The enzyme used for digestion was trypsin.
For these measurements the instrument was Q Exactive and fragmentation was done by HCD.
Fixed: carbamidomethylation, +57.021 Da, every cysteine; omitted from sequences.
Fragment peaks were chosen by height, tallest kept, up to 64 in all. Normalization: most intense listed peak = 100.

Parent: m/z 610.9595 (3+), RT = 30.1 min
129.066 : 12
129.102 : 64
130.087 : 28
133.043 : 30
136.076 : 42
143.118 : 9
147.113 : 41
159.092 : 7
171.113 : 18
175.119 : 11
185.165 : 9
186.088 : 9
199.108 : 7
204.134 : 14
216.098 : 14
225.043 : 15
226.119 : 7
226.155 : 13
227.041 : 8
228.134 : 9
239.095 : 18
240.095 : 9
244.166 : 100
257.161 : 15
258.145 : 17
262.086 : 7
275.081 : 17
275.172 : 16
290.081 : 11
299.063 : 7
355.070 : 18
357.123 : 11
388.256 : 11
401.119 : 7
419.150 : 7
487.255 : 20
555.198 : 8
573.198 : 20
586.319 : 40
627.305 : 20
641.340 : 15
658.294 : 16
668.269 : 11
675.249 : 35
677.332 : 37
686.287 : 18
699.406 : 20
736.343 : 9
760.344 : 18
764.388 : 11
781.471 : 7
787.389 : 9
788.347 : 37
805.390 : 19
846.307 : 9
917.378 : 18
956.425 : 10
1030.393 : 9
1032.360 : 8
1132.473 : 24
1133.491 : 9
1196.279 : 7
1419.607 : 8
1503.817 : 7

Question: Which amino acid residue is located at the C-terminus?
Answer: Lysine, K.

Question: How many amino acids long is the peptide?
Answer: 17 amino acid residues.

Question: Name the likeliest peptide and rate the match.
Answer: GRDECGIESQIVAGDPK
Confidence in the match: very high
Alternatives: none

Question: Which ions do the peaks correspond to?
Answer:
244.166: y2
129.102: y1-18
147.113: y1
586.319: y6
788.347: b7
675.249: b6
133.043: imm C(cam)
130.087: y1-17
1132.473: b10
487.255: y5
699.406: y7
760.344: a7
917.378: b8
226.155: y2-18
228.134: int(VAG)